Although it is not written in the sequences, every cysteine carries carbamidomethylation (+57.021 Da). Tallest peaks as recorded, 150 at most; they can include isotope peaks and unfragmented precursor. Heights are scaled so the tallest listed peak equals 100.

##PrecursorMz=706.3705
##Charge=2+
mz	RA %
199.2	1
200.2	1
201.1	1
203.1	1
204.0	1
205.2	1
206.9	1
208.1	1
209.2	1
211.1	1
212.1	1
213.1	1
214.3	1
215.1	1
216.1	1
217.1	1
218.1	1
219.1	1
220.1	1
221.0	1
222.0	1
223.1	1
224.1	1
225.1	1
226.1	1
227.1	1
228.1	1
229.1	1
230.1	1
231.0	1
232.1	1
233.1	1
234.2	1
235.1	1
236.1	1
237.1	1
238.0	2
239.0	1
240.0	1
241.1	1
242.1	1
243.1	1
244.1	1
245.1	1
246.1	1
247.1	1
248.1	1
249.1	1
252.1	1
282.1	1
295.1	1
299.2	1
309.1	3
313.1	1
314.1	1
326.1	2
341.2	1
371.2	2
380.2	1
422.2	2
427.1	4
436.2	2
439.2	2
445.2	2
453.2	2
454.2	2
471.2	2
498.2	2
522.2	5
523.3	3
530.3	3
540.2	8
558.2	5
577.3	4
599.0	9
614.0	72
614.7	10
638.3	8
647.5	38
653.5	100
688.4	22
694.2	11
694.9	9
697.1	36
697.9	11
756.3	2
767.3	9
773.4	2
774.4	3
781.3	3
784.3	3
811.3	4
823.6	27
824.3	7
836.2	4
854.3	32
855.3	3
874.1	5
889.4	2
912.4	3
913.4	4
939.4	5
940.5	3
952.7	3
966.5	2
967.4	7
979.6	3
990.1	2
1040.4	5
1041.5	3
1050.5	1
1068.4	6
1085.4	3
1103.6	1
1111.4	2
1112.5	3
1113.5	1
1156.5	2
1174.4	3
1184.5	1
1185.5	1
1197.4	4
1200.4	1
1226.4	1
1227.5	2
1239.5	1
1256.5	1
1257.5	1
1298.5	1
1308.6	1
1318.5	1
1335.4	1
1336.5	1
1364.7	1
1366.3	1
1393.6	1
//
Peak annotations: 238.0 y2; 309.1 y3; 422.2 y4; 427.1 b4-H2O; 445.2 b4; 523.3 y5; 530.3 a5; 540.2 b5-H2O; 558.2 b5; 599.0 y11²⁺; 638.3 y6; 697.1 p-H2O²⁺; 767.3 y7; 774.4 b7; 854.3 y8; 855.3 y8 iso1; 889.4 b8; 967.4 y9; 1068.4 y10; 1085.4 b10-H2O; 1156.5 b11-H2O; 1174.4 b11; 1197.4 y11
Sequences that fit:
1. LTETLSEDTLAGR[Label:13C(6)] [confident, 99%]
Calculated mass: 1410.7298 Da
Precursor error: -2.4 ppm
Intensity explained: 27%
Measured neutral mass: 1410.726 Da
Residues the ladder does not order: L1-T2, G12-R13

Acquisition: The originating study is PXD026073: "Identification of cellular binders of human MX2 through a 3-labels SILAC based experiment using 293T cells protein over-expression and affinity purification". Sampled organism(s): Homo sapiens. Conditions of this sample: strain: 293T; material: cell lysate; extract: streptavidin affinity purification. Protease for the digest: trypsin. Recorded on LTQ Orbitrap Velos. The fragment scans are low resolution (about ±0.5 m/z).